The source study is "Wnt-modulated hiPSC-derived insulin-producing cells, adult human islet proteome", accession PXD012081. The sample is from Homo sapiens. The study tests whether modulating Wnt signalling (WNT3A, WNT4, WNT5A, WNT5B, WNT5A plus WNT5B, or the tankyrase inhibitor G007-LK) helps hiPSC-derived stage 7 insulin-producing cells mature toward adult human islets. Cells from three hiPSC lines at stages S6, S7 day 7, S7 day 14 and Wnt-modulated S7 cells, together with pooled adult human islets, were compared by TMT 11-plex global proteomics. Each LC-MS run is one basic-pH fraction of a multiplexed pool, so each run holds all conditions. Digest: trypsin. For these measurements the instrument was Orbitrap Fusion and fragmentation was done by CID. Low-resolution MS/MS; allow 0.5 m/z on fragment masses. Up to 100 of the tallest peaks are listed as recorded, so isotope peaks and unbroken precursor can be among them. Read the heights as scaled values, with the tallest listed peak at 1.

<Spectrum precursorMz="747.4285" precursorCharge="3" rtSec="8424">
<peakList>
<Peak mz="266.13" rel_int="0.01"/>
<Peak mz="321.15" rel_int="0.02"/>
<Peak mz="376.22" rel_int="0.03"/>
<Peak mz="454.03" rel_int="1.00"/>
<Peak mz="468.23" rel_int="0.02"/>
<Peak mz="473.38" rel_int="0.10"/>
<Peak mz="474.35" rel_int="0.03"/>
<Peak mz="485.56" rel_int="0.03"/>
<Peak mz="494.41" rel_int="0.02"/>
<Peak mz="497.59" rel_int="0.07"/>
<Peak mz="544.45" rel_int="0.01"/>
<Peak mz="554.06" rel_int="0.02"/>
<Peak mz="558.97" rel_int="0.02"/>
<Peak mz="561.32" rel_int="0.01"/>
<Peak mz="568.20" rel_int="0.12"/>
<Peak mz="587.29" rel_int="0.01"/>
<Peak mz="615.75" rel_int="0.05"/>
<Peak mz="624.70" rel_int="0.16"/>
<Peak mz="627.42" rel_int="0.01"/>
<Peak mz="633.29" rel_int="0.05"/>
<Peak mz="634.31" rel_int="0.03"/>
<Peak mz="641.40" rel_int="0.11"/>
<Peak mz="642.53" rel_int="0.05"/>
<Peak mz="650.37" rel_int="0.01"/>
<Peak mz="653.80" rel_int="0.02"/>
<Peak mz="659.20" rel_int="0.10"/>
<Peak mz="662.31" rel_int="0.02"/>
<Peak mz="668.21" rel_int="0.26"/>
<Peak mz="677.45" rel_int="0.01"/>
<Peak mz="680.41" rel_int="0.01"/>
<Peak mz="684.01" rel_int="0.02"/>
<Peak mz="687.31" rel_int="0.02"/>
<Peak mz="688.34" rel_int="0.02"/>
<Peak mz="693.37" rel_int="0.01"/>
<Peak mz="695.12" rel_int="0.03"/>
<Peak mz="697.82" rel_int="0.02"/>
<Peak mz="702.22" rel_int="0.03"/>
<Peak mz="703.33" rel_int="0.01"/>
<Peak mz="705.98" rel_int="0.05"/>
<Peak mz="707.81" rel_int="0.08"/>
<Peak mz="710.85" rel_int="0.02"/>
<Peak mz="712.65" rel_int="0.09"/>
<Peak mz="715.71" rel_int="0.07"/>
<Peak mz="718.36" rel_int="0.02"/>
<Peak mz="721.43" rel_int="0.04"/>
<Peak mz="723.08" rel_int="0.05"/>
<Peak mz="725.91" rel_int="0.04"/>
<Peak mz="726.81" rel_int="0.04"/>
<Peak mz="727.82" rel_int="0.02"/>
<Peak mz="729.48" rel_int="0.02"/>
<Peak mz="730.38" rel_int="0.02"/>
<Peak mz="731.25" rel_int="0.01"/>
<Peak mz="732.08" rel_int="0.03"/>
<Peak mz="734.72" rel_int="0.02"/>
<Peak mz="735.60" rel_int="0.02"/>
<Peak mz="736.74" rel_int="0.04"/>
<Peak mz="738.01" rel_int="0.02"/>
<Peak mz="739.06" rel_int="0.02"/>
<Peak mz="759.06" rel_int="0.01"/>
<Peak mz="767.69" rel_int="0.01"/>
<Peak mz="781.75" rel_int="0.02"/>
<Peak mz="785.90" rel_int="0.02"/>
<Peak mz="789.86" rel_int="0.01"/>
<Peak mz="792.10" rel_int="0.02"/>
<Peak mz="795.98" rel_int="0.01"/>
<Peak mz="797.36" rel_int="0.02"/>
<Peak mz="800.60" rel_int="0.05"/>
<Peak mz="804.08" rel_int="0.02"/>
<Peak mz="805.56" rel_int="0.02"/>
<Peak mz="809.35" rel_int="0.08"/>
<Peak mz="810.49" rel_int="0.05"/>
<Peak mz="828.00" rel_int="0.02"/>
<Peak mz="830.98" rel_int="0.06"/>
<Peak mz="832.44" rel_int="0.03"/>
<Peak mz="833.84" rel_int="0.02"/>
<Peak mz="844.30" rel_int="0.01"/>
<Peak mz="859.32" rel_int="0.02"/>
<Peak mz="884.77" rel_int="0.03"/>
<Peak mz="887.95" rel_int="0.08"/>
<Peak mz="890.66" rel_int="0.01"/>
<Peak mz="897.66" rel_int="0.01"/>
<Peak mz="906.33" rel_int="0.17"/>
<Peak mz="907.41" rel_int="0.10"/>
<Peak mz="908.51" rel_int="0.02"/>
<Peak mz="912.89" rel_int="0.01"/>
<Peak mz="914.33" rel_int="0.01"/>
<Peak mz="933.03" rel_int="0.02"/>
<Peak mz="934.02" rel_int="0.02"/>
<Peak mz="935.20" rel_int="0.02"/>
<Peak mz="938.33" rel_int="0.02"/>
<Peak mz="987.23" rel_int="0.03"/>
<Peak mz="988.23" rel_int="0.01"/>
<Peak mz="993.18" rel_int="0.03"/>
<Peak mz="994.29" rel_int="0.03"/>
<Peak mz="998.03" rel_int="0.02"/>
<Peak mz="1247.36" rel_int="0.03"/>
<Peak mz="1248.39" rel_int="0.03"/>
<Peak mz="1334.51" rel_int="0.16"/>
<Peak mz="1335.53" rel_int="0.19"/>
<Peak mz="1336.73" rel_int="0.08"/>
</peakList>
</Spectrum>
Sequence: (+229.16)-QSSTPGSLFLSPPAPAPK(+229.16) (confidence 99%)
Chemical formula: C97[13C]8H168N22[15N]2O29
Mass error: +0.8 ppm
Matched intensity: 56%
Bond coverage: 10 of 17
Measured neutral mass: 2239.264 Da
Assignments:
y7²⁺: 454.03
b11²⁺: 668.21
y7: 906.33
b10²⁺: 624.70
b11: 1334.51
b9²⁺: 568.20
y4: 641.40
y7 M+1: 907.41
y2: 473.38
y5: 712.65
y6: 809.35
b12-H2O²⁺ or b12-NH3²⁺: 707.81
y4 M+1: 642.53
b14²⁺: 800.60
b4: 633.29
y6 M+1: 810.49
y1: 376.22
b4 M+1: 634.31
y2 M+1: 474.35
b5: 730.38
b5 M+1: 731.25